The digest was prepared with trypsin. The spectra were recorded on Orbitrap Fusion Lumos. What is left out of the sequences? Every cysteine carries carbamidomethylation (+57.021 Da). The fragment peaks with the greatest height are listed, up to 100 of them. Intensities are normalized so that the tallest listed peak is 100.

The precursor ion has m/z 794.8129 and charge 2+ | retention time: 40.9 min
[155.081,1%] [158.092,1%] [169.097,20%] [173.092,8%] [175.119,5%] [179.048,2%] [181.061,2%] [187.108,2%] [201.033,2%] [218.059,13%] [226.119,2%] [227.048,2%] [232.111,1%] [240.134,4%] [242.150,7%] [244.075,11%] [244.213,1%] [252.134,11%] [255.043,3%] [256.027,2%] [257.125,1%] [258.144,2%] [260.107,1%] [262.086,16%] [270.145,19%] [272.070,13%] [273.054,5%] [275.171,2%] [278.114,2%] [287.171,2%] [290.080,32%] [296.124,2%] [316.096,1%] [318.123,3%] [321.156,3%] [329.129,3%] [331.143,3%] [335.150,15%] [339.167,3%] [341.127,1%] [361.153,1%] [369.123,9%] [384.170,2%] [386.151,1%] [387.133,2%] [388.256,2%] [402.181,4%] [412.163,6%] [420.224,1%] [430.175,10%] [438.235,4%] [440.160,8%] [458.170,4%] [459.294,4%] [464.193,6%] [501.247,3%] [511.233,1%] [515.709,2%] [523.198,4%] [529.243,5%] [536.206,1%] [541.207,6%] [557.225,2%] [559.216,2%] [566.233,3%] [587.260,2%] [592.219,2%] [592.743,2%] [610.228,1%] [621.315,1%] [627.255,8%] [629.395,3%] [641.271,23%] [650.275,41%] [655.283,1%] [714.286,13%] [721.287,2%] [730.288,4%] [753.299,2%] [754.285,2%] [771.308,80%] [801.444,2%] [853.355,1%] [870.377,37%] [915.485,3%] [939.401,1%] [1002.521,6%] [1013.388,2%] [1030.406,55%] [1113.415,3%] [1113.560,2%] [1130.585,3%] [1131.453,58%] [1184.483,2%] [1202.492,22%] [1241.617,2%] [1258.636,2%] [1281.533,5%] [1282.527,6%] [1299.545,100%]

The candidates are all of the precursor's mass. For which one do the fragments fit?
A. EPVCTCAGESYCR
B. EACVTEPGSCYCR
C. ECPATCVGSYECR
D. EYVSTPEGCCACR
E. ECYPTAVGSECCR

Which one? C, ECPATCVGSYECR. Number of matched b and y ions: 7 for A, 3 for B, 19 for C, 3 for D and 6 for E.

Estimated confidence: 99%
Fragment matches: 175.119 = y1; 335.150 = y2; 464.193 = y3; 627.255 = y4; 714.286 = y5; 771.308 = y6; 870.377 = y7; 1030.406 = y8; 515.709 = y8 2+; 1131.453 = y9; 566.233 = y9 2+; 1202.492 = y10; 1299.545 = y11; 650.275 = y11 2+; 730.288 = y12 2+; 290.080 = b2; 387.133 = b3; 458.170 = b4; 559.216 = b5; 158.092 = y1-NH3; 318.123 = y2-NH3; 610.228 = y4-NH3; 753.299 = y6-H2O; 754.285 = y6-NH3; 853.355 = y7-NH3; 1013.388 = y8-NH3; 557.225 = y9-H2O 2+; 1184.483 = y10-H2O; 592.743 = y10-H2O 2+; 1281.533 = y11-H2O; 1282.527 = y11-NH3; 641.271 = y11-H2O 2+; 721.287 = y12-H2O 2+; 272.070 = b2-H2O; 369.123 = b3-H2O; 440.160 = b4-H2O; 541.207 = b5-H2O; 262.086 = a2; 430.175 = a4; 155.081 = int AT-H2O; 169.097 = int PA; 173.092 = int AT; 232.111 = int CV-CO; 252.134 = int PAT-H2O; 260.107 = int CV; 270.145 = int PAT; 329.129 = int CPA; 361.153 = int TCV; 529.243 = int PATCV
Further peaks fit a co-eluting peptide: GCIQQSNGDGIALQK, charge 2, m/z 794.89; its peaks: 218.059 = b2; 275.171 = y2; 331.143 = b3; 388.256 = y3; 459.294 = y4; 587.260 = b5; 629.395 = y6; 801.444 = y8; 915.485 = y9; 1002.521 = y10; 1130.585 = y11; 1258.636 = y12